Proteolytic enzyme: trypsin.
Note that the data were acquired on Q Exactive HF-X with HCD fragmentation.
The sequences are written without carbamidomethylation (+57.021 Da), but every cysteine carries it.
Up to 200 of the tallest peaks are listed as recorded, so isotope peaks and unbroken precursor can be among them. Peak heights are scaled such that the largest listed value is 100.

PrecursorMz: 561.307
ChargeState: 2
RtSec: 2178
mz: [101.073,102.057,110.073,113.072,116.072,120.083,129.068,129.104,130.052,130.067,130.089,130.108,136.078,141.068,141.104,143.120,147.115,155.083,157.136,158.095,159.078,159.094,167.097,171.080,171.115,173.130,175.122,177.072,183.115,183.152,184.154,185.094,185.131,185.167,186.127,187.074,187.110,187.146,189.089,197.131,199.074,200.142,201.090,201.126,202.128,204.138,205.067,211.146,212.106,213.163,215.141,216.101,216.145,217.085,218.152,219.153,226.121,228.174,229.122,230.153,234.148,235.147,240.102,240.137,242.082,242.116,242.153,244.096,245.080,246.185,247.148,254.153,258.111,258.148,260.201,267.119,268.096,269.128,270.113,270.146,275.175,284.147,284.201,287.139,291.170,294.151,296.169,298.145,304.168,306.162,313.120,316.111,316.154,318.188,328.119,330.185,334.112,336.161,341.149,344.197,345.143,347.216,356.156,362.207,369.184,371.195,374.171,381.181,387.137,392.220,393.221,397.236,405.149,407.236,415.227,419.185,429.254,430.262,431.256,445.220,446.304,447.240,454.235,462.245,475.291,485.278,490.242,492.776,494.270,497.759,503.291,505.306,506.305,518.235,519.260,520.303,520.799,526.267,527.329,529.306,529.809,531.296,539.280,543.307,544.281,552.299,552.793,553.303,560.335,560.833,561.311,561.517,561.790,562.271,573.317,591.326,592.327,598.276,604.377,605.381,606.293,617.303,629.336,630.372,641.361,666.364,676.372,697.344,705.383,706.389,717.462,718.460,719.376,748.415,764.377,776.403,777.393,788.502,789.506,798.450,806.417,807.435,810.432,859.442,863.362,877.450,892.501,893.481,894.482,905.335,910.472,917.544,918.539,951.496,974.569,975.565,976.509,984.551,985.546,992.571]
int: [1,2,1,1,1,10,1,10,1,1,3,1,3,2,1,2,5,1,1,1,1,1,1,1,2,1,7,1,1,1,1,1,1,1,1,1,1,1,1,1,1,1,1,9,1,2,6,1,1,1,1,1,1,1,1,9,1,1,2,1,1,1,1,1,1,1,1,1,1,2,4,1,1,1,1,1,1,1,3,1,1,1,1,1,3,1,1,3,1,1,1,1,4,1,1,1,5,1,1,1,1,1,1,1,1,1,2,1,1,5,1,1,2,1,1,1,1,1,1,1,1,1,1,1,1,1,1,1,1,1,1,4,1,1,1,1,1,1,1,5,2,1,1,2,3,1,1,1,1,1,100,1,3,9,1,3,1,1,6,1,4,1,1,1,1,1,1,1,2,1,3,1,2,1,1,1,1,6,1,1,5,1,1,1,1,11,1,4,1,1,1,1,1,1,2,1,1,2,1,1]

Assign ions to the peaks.
imm. E = 102.057; y_1-H2O = 129.104; y_1-NH3 = 130.089; b_2-CH4SO = 141.068; y_1 = 147.115; a_2 = 177.072; y_2-H2O = 186.127; y_2-NH3 = 187.110; y_2 = 204.138; b_2 = 205.067; GEA-H2O internal = 240.102; GEA internal = 258.111; b_3-CH4SO = 270.113; AIV internal = 284.201; y_3 = 291.170; b_3 = 334.112; b_4-CH4SO = 341.149; GEAI internal = 371.195; b_4-H2O = 387.137; y_4 = 392.220; y_4 iso1 = 393.221; b_4 = 405.149; b_5-CH4SO = 454.235; a_5 = 490.242; y_5 = 505.306; y_5 iso1 = 506.305; b_5 = 518.235; p-CH4SO++ = 529.306; p-CH4SO++ iso1 = 529.809; p-H2O++ = 552.299; p-NH3++ = 552.793; b_6-CH4SO = 553.303; y_6 = 604.377; y_6 iso1 = 605.381; b_6 = 617.303; y_7 = 717.462; y_7 iso1 = 718.460; y_8 = 788.502; y_8 iso1 = 789.506; y_9 = 917.544; y_10 = 974.569; y_10 iso1 = 975.565

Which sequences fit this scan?
M[Oxidation]GEAIVITSGK, 99%
Likely interfering peptide: FVASLSSQER, charge 2, m/z 562.30; its peaks: y_1 = 175.122; b_2 = 247.148; y_2 = 304.168; b_3 = 318.188; y_4 = 519.260; y_5 = 606.293; y_6 = 719.376; y_7 = 806.417; y_8 = 877.450